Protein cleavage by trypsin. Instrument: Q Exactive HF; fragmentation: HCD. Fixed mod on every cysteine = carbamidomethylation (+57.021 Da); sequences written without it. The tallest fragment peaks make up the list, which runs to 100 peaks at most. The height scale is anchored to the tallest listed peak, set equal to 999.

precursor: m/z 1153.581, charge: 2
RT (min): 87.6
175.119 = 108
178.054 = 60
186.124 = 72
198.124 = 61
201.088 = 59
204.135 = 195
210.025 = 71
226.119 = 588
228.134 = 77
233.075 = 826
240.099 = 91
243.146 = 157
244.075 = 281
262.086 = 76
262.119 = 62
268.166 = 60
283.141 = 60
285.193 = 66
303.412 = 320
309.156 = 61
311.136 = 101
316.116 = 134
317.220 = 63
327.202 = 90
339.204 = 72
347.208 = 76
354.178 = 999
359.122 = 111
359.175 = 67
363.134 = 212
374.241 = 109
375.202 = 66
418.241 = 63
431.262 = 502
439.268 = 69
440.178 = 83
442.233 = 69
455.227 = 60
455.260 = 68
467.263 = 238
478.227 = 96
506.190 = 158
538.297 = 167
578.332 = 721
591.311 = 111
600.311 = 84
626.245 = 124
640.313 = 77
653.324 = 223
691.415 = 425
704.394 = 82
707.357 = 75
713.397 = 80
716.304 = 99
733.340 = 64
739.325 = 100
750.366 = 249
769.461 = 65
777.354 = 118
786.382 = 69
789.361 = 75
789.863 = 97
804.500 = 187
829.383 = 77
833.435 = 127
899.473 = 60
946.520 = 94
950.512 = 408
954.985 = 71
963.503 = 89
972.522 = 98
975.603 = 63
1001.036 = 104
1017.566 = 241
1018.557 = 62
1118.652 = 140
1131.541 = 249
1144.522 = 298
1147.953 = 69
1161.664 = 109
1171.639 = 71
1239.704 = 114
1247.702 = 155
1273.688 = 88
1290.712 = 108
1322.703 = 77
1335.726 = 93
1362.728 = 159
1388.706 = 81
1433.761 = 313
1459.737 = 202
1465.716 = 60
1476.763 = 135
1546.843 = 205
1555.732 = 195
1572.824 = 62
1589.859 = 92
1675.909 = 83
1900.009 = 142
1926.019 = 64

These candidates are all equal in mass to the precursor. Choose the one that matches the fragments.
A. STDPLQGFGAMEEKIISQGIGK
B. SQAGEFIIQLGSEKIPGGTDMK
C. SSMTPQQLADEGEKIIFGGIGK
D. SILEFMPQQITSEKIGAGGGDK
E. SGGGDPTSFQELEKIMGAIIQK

Final answer: C, SSMTPQQLADEGEKIIFGGIGK.

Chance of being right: 90%
Fragment ions: y2 = 204.14; y3 = 317.22; y4 = 374.24; y5 = 431.26; y6 = 578.33; y7 = 691.42; y8 = 804.50; y11 = 1118.65; y12 = 1247.70; y13 = 1362.73; y14 = 1433.76; y15 = 1546.84; y18 = 1900.01; y18++ = 950.51; y19++ = 1001.04; y2-H2O = 186.12; internal GGI = 228.13; internal FGG = 262.12; internal ADE = 316.12; internal PQQ = 354.18; internal IFGG = 375.20; internal TPQQ = 455.23; internal PQQL = 467.26; internal PQQLA = 538.30; internal PQQLAD = 653.32